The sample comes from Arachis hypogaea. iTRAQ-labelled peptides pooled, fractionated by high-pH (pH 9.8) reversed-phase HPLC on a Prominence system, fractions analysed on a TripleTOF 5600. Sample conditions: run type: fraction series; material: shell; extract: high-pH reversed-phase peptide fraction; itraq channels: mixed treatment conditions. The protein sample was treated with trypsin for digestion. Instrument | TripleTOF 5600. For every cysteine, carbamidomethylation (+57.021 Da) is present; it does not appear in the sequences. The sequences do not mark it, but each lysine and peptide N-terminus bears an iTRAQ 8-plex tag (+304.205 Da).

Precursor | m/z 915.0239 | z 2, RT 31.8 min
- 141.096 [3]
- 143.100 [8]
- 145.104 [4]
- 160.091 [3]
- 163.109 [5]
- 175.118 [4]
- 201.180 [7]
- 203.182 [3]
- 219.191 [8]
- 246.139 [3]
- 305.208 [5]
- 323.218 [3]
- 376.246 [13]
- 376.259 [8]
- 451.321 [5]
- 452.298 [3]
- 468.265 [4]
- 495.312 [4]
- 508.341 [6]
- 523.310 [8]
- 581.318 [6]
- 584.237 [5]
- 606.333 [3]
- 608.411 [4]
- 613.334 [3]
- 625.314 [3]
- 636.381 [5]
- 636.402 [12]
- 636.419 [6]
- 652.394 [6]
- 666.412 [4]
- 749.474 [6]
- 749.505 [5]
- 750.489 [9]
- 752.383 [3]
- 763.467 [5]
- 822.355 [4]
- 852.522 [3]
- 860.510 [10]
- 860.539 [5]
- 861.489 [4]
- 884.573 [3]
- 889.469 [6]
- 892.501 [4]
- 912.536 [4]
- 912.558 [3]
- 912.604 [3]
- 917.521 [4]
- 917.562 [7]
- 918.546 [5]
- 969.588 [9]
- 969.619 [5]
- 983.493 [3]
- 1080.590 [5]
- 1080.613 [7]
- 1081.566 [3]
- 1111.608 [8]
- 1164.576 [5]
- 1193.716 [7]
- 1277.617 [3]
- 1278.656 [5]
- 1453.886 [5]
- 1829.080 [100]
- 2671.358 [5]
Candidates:
1) AFLLYGPPGTGK (confidence 99%)
Chemical formula: C73[13C]14H137N19[15N]2O21; Share of listed intensity explained: 45%; Cleavages seen: 10 of 11; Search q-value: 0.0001
Interpreted peaks: 451.321 y(1) | 508.341 y(2) | 666.412 y(4) | 763.467 y(5) | 860.510 y(6) | 917.521 y(7) | 1080.590 y(8) | 376.246 b(1) | 523.310 b(2) | 636.402 b(3) | 749.474 b(4) | 912.558 b(5) | 969.588 b(6) | 608.411 a(3) | 1829.080 precursor